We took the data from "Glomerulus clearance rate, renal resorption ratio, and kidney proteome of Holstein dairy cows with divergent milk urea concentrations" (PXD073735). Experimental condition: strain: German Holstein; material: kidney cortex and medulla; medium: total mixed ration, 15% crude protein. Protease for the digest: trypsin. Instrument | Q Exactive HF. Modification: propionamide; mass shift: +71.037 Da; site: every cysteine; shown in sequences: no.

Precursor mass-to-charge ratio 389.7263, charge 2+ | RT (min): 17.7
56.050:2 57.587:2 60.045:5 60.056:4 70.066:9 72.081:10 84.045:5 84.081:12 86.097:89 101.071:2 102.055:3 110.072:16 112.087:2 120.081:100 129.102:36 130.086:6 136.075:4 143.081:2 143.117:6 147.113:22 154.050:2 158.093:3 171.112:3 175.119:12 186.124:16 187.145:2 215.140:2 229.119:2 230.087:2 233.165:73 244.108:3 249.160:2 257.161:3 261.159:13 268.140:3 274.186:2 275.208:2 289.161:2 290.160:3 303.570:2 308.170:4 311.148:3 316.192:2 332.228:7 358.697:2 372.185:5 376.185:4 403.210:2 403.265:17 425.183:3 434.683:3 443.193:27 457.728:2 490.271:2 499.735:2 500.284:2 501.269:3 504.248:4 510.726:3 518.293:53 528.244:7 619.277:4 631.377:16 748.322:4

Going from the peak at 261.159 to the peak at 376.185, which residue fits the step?
The observed gap, 115.026, agrees with the residue mass of aspartate (D), 115.027.

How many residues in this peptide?
Its length is 7 residues.

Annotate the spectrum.
* 147.113 = y1 +K
* 275.208 = y2 +K
* 332.228 = y3 +G
* 403.265 = y4 +A
* 518.293 = y5 +D
* 631.377 = y6 +L
* 316.192 = y6 2+
* 261.159 = b2 +FL
* 376.185 = b3 +D
* 504.248 = b5 +AG
* 129.102 = y1-H2O
* 130.086 = y1-NH3
* 500.284 = y5-H2O
* 501.269 = y5-NH3
* 233.165 = a2
* 186.124 = internal-GK
* 229.119 = internal-LD
* 257.161 = internal-AGK
* 372.185 = internal-DAGK
* 84.081 = immonium K-NH3
* 86.097 = immonium L/I
* 120.081 = immonium F

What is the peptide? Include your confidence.
FLDAGKK, confident, 99%

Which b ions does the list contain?
b2, b3 and b5.

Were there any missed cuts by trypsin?
The sequence shows 1: after K6.